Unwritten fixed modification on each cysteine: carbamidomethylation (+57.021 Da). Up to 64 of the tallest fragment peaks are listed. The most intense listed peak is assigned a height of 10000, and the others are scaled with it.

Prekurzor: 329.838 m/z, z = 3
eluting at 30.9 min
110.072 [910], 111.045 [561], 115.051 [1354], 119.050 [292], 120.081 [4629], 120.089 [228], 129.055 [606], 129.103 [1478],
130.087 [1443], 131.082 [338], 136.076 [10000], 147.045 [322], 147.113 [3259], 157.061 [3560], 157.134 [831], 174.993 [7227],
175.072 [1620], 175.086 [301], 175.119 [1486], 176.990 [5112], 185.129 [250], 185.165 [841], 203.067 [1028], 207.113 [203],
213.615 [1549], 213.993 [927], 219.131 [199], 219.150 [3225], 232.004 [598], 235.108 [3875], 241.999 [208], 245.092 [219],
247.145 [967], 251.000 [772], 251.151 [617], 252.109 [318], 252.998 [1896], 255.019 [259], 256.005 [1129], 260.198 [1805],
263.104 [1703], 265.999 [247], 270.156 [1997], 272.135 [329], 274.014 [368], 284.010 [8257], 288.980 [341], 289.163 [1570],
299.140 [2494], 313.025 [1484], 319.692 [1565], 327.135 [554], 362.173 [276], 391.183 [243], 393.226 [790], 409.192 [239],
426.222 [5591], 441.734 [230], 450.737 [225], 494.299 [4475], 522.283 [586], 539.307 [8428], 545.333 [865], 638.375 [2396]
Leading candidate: SN[Deamidated]FVLHNR (0.99)
Formula: C43H66N14O13
Theoretical neutral mass: 986.4934 Da
Intensity explained: 32%
Bond coverage: 7 of 7
From protein: Zinc finger protein 264 (ZNF264, O43296)
Fragment ions: imm(H) 110.072, imm(F) 120.081, a2 175.072, y1 175.119, b2 203.067, y3++ 213.615, y4++ 270.156, y2-NH3 272.135, y2 289.163, y5++ 319.692, internal-N[Deamidated]FV 362.173, y6++ 393.226, y3-NH3 409.192, y3 426.222, y7++ 450.737, y4-NH3 522.283, y4 539.307, y5 638.375

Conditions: Organism of origin: Homo sapiens. The enzyme used for digestion was trypsin. Frag. method: HCD.